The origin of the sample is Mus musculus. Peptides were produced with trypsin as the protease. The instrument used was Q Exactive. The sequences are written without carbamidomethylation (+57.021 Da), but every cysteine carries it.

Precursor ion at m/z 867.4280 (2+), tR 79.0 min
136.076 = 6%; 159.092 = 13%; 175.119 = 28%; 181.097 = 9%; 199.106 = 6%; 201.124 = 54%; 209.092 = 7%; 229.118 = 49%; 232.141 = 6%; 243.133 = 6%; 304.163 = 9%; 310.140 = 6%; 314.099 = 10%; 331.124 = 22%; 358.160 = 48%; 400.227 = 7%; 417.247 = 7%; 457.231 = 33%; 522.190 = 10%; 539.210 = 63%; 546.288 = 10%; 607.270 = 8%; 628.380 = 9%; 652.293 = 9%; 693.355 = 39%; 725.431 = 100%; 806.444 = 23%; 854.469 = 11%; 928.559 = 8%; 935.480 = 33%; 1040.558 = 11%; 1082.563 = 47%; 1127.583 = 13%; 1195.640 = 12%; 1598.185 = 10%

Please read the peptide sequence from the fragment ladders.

For the precursor at m/z 867.4280 in charge state 2+, the neutral mass is 1732.841 Da.

The y ladder begins at 19.018 (water plus a proton) and is read from the C-terminus:
y1 175.119: +156.101 = R
y2 304.163: +129.044 = E
y3 417.247: +113.084 = L/I
y4 546.288: +129.041 = E
y5 693.355: +147.067 = F
y6 806.444: +113.089 = L/I
y7 935.480: +129.036 = E
y8 1082.563: +147.083 = F
y9 1195.640: +113.077 = L/I
From the last y ion up to MH+: 538.21 = a gap that this step does not resolve

b series, reading in from the N-terminus, initial value a proton (1.007):
b2 209.092: +208.085 = a gap that could be A + H
b3 310.140: +101.048 = T
b5 539.210: +229.070 = a gap that could be D + N
b6 652.293: +113.083 = L/I

Putting the steps together: (208.085 Da)T(229.070 Da)LFELFELER. This is not a full sequence. I and L are not distinguished.

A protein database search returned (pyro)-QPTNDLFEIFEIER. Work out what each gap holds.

(pyro)-QP accounts for the 208.085 gap (calc. 208.085).
ND accounts for the 229.070 gap (calc. 229.070).
Peptide mass: 1732.831 Da (calculated).

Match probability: 99%
Peak annotations: y1 = 175.119, y2 = 304.163, y3 = 417.247, y4 = 546.288, y5 = 693.355, y6 = 806.444, y7 = 935.480, y8 = 1082.563, y9 = 1195.640, b2 = 209.092, b3 = 310.140, b5 = 539.210, b6 = 652.293, b5-NH3 = 522.190, a2 = 181.097, internal DL-CO = 201.124, internal DL = 229.118, internal EI = 243.133, internal TND = 331.124